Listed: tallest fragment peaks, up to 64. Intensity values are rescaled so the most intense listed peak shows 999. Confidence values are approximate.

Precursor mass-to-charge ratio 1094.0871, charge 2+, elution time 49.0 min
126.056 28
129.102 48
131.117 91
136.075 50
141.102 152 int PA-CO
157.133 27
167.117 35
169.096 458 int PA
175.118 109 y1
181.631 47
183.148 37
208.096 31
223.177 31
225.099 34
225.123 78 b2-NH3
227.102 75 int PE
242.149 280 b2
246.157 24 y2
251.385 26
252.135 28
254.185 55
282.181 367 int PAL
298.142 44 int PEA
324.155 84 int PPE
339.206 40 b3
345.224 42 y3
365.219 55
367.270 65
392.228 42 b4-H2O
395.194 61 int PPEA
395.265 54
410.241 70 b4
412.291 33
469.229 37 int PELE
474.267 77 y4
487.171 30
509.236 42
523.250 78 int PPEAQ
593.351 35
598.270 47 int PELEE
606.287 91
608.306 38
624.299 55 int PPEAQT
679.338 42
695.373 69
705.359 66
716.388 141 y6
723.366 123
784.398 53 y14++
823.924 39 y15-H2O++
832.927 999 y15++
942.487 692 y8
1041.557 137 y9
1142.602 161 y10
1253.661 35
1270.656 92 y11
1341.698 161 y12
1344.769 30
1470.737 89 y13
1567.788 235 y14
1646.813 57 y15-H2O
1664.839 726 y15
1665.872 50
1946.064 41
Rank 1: LQPALPPEAQTVPELEEVAR, confident
Chemical formula: C97H159N25O32; Precursor mass error: +0.6 ppm; Explained intensity: 80%; Cleavages seen: 16 of 19; From protein: RelA-associated inhibitor (Ppp1r13l, Q5I1X5)

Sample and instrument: Species of origin: Mus musculus. Digestion was done with trypsin. The fragmentation method was HCD, and the measurements were made on Orbitrap Eclipse.